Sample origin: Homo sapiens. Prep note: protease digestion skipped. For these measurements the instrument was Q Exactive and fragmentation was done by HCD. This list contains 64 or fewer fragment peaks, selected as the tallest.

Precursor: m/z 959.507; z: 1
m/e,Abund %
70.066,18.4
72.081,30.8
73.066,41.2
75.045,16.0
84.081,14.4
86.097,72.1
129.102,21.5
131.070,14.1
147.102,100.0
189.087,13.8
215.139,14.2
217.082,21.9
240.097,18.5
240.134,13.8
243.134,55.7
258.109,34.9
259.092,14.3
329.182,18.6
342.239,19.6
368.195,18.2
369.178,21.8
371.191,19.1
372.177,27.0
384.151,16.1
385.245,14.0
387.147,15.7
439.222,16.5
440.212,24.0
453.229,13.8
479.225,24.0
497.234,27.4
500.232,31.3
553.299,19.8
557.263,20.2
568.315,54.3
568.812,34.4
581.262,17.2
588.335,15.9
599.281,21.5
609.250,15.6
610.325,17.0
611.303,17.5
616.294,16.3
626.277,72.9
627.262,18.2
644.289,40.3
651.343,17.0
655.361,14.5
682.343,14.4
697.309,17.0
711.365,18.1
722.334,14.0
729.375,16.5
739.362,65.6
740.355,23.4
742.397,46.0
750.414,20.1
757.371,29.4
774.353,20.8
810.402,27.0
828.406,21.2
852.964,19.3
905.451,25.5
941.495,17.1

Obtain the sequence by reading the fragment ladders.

Precursor m/z 959.507 at 1+ works out to 958.500 Da neutral mass.

b-ion series, N-terminus onward, starting at 1.007 (a proton):
b2 243.134: +242.127 = a gap (could be E + L/I, or K + N, in either order)
b3 372.177: +129.043 = E
b4 500.232: +128.055 = Q
b5 557.263: +57.031 = G
b6 644.289: +87.026 = S
b7 757.371: +113.082 = L/I
b8 828.406: +71.035 = A
Spacing between the final b ion and MH+ minus water: 113.09 = L/I

What the steps support is [gap 242.127]EQGSLAL; they leave the rest open. Read L as L or I.

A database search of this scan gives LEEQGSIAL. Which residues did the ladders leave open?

242.127 = LE (calculated 242.127)
Whole peptide: calculated 958.497 Da, measured 958.500.

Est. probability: 99%
Annotated peaks:
588.335  y6
243.134  b2
372.177  b3
500.232  b4
557.263  b5
644.289  b6
757.371  b7
828.406  b8
385.245  y4-H2O
626.277  b6-H2O
627.262  b6-NH3
739.362  b7-H2O
810.402  b8-H2O
215.139  a2
616.294  a6
729.375  a7
941.495  p-H2O
329.182  int(GSIA)
86.097  immonium L/I